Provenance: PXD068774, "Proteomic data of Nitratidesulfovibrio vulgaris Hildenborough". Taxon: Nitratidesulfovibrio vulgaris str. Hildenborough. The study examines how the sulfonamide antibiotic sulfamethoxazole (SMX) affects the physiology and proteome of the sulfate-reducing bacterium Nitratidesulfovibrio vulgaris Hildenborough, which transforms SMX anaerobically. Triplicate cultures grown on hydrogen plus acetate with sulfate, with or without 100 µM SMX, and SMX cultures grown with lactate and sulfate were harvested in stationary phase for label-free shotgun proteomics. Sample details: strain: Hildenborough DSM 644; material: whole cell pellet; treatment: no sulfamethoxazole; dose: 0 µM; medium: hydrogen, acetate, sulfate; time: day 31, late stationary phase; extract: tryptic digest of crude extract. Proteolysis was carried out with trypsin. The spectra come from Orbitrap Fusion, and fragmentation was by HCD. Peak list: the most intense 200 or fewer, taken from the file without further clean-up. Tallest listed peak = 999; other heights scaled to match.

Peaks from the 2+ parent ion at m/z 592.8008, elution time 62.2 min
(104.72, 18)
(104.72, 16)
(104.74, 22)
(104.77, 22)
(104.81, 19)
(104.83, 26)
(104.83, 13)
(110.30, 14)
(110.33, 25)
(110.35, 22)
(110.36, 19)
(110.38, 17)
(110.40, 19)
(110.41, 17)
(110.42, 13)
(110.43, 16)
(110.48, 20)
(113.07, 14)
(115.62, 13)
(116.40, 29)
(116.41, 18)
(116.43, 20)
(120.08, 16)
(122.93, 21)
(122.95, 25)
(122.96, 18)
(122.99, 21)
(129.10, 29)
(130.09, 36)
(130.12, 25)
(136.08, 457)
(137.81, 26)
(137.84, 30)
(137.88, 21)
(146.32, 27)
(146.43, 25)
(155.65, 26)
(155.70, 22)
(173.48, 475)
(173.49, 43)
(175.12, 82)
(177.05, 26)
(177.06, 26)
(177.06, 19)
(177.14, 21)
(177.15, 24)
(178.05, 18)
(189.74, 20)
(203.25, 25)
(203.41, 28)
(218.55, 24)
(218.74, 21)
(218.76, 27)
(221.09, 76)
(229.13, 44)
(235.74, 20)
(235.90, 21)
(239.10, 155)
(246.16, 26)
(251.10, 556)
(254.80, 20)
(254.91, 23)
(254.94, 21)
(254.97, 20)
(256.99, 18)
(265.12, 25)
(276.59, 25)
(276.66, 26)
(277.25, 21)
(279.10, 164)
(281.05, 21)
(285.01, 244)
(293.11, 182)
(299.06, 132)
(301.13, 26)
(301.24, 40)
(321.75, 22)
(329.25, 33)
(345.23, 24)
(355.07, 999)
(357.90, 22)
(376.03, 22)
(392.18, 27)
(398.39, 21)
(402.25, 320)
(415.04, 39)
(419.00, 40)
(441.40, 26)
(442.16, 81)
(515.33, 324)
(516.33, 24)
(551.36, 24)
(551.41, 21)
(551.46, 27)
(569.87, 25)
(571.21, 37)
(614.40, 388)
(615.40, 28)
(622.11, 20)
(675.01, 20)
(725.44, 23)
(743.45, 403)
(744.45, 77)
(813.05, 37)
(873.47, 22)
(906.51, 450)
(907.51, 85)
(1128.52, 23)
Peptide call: DYYEVLGVAR, 0.99
Mods: none; Molecular formula: C54H81N13O17; Cleavages seen: 8 of 9; Organism: Nitratidesulfovibrio vulgaris
Ions assigned: 251.10: a2, 136.08: imm Y, 906.51: y8, 743.45: y7, 614.40: y6, 515.33: y5, 402.25: y4, 293.11: int(YE), 279.10: b2, 907.51: y8 isotope, 175.12: y1, 442.16: b3, 744.45: y7 isotope, 229.13: y2-NH3, 571.21: b4, 615.40: y6 isotope, 392.18: int(YEV), 246.16: y2, 265.12: int(YE-CO), 345.23: y3, 516.33: y5 isotope, 725.44: y7-H2O